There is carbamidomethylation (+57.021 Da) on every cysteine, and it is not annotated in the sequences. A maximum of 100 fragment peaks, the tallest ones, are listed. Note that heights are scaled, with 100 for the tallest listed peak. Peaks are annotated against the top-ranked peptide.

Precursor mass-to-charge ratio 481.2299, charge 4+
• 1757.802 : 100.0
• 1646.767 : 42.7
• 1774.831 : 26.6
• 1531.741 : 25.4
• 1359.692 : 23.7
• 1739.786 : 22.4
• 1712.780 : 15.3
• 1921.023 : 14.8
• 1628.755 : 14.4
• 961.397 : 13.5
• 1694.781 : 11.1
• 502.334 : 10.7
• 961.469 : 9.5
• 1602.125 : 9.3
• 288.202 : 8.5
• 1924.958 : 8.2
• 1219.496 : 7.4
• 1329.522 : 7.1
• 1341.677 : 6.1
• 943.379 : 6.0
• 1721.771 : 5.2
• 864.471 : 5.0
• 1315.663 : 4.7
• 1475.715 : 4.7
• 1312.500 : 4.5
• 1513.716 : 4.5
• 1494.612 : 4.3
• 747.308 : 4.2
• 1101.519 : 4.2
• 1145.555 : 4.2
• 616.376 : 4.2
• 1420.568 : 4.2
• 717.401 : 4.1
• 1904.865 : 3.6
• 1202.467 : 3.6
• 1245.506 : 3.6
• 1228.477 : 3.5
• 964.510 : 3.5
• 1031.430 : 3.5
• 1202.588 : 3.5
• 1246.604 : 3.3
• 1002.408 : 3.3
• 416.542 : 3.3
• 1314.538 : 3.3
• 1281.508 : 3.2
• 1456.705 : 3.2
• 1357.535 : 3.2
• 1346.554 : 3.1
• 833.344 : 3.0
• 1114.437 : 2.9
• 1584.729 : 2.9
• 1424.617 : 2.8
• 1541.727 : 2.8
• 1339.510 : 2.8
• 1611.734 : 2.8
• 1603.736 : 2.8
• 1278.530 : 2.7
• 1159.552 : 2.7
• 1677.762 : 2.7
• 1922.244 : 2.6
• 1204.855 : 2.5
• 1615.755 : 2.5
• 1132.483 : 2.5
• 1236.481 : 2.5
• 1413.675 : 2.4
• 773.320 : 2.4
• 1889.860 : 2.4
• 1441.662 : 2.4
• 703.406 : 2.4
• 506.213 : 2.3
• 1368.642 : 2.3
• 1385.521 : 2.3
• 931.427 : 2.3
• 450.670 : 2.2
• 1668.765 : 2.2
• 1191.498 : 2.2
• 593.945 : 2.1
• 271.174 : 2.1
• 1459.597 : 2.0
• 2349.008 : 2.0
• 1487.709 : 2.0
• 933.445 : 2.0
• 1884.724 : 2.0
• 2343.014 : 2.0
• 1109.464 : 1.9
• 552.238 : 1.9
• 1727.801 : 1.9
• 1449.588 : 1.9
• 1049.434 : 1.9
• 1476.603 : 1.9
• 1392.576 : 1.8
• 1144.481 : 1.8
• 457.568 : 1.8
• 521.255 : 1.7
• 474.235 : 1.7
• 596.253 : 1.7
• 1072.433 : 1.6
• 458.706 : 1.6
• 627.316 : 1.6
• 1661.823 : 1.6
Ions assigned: none
Candidates: not identified

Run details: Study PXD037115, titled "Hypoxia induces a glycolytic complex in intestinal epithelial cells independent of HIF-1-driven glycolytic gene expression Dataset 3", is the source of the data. Sample organism: Homo sapiens. Recorded for this sample: strain: Caco-2; material: cells. The digest was prepared with trypsin. Measured on Q Exactive. Note that fragments of known charge are reported as if singly charged.